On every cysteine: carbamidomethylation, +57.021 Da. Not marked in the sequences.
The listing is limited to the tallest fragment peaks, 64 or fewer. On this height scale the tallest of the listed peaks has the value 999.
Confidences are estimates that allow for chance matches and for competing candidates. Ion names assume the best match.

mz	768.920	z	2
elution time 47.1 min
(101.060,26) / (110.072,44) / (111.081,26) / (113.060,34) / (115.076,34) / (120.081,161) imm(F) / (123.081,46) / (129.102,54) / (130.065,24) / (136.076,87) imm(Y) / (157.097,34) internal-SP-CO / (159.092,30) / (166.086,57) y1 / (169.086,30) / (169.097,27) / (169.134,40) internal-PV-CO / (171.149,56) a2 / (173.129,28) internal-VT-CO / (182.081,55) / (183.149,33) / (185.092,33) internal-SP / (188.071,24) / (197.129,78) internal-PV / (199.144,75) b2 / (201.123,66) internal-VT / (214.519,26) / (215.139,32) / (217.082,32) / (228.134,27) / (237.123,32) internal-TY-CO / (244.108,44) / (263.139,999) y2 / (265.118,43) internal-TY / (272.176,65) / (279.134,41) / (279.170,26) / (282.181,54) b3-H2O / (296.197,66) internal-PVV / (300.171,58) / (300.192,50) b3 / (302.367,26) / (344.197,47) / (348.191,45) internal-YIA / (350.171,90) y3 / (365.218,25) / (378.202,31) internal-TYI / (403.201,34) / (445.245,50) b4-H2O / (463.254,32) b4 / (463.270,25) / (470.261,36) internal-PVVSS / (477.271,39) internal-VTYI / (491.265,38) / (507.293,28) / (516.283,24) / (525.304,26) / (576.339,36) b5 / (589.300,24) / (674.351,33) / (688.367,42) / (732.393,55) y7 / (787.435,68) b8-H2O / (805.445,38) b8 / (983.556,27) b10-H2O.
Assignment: VVTYIAGTPVVSSPF
Probability correct: 0.99
Molecular formula: C73H113N15O21 | Monoisotopic mass: 1535.8235 Da | Explained intensity: 67% | Cleavages seen: 8 of 14 | From protein: UPF0422 protein lpg2959 (lpg2959, Q5ZRC3) | Species: Legionella pneumophila | Peptide ends: one end was not made by the enzyme | Residues whose order the peaks leave open: A6-T8, P9-S12

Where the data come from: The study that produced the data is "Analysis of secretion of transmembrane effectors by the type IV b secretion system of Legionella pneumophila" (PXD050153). The sample comes from Legionella pneumophila. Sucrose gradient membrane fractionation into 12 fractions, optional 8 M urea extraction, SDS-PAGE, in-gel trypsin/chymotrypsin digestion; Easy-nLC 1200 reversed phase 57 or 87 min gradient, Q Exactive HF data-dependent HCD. The enzyme used for digestion was trypsin. Fragmentation technique: HCD.